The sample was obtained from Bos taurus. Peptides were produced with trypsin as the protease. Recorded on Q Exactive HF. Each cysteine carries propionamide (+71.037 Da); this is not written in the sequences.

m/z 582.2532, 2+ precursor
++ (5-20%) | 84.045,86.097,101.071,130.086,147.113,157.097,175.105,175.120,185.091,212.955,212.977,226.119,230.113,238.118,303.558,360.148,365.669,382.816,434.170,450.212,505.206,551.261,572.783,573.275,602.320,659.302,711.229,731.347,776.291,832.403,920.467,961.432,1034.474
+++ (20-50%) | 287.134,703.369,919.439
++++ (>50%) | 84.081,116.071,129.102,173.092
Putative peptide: PSASTSQAM[Oxidation]GGGP
ID confidence: high, 99%
Other contenders: none close
Modifications: oxidation on M9
Chemical formula: C45H74N14O20S
Calculated mass: 1162.4925 Da
Precursor error: -0.5 ppm
Share of listed intensity explained: 41%
Protein: Solute carrier family 25 member 13 (SLC25A13, F1MX88)
Location: 667-679
Organism: Bos taurus
Observed mass: 1162.492 Da
Ions assigned: {"Q-NH3 immonium": 84.045, "Q immonium": 101.071, "y1": 116.071, "a2": 157.097, "y2": 173.092, "b2": 185.091, "y3": 230.113, "b3-H2O": 238.118, "y4": 287.134, "y5": 434.170, "y6": 505.206, "b7": 659.302}